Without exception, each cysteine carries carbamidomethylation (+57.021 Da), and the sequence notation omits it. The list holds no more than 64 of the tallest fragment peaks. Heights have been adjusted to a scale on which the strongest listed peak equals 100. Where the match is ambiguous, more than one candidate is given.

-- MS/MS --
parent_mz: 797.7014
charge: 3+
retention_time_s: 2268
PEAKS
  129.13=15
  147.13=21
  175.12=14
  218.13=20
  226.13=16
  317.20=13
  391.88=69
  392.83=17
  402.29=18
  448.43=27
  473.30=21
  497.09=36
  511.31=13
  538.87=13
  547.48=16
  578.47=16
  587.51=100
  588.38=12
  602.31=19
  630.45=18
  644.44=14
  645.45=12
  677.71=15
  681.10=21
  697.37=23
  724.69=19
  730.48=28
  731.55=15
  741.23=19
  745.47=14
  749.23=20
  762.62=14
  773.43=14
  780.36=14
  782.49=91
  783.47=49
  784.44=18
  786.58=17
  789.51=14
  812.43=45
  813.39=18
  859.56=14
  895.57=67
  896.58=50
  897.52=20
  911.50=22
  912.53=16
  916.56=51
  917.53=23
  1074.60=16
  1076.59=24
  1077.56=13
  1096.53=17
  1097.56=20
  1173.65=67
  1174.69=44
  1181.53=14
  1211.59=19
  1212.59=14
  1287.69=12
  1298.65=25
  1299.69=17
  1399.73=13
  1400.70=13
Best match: HLRPYDIPTSN(deam)GQVDSCDTSK - 0.90
Mods: deamidation on N11
Elemental formula: C99H155N29O38S
Precursor mass error: +0.6 ppm
Share of listed intensity explained: 45%
Backbone bonds with an ion: 10 of 20
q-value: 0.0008
Taxon: Toxoplasma gondii
Observed mass: 2390.082 Da
Order not shown by the fragments: H1-D6, G12-Q13, S16-S20
Fragment matches: 129.13 is y1-H2O, 147.13 is y1, 391.88 is b6++, 448.43 is b7++, 497.09 is b8++, 547.48 is b9++, 697.37 is y6, 741.23 is b13++, 749.23 is y14++ or b20+++, 782.49 is b6, 783.47 is b6 isotope, 812.43 is y7, 813.39 is y7 isotope, 895.57 is b7, 911.50 is y8, 912.53 is y8 isotope, 1076.59 is b9-NH3, 1077.56 is b9-NH3 isotope, 1096.53 is y10, 1211.59 is y11, 1212.59 is y11 isotope, 1298.65 is y12, 1299.69 is y12 isotope, 1399.73 is y13, 1400.70 is y13 isotope

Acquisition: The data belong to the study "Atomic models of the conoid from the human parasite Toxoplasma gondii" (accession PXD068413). The sample comes from Toxoplasma gondii. Peptides were produced with trypsin as the protease. Instrument: Orbitrap Eclipse. Fragment tolerance: 0.5 m/z.